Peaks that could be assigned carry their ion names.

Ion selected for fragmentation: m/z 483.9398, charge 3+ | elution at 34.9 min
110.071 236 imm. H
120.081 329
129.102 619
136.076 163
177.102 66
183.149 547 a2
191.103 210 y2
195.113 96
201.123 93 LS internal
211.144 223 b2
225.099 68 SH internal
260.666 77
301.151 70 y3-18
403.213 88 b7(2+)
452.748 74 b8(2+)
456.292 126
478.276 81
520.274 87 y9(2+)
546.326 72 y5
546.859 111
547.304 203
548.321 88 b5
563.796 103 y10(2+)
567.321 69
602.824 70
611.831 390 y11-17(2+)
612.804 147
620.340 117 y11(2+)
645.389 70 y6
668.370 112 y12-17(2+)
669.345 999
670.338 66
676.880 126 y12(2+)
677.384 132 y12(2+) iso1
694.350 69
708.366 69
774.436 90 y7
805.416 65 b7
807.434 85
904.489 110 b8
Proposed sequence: PLLSHQEVKVQTA (very strong, 99%)
Modified residues: none
Explained intensity: 48%
Backbone bonds with an ion: 9 of 12
Neutral mass: 1448.798 Da

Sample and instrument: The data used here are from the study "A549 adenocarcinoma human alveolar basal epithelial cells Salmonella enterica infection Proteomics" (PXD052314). Organisms in this study: Escherichia coli and Homo sapiens. Sample details: strain: A549; material: cells. The peptides were analyzed without enzymatic digestion. Measured on Orbitrap Exploris 480 (HCD).